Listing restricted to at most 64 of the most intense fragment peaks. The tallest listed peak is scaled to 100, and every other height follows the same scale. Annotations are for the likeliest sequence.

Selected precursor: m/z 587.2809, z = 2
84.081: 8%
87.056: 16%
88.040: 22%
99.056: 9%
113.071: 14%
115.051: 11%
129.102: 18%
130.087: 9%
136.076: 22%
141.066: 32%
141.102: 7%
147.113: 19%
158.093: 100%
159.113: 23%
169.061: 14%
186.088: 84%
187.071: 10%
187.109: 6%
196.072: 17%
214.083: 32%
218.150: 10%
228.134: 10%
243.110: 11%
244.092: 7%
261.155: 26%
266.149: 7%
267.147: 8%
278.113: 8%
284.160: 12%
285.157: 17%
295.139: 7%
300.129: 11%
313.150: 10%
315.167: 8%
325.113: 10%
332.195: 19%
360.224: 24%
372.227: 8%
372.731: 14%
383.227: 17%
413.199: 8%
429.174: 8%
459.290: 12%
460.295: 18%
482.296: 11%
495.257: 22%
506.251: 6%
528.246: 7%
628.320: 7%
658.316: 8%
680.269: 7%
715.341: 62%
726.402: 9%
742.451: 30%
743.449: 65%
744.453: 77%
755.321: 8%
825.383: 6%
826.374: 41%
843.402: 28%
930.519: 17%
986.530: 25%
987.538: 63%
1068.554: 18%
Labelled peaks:
y1: 147.11
y2: 218.15
y3: 332.20
y4: 495.26
y5: 658.32
y6: 715.34
y7: 843.40
y1-H2O: 129.10
y1-NH3: 130.09
y3-NH3: 315.17
y7-NH3: 826.37
y9-H2O 2+: 506.25
b3-H2O: 214.08
b4-H2O: 313.15
int(VQG): 285.16
imm. K-NH3: 84.08
imm. N: 87.06
imm. Y: 136.08
Best match: GSSVQGYYNAK
ID confidence: very high, 99%
Other candidates: none found
Modified residues: none | Chemical formula: C51H76N14O18 | Precursor mass error: +0.9 ppm | Explained intensity: 28% | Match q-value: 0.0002 | Protein: Putative lipoprotein (PBR_1093, D8E004)
Probable second peptide in the scan: NAGGEPSVVVNK (2+), giving b2 186.09, b3 243.11, y2 261.16, b4 300.13, y3 360.22, b5 429.17, y7 742.45

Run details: Organism of origin: Segatella baroniae B14. The digest was prepared with trypsin. Instrument: Q Exactive HF (fragmentation by HCD).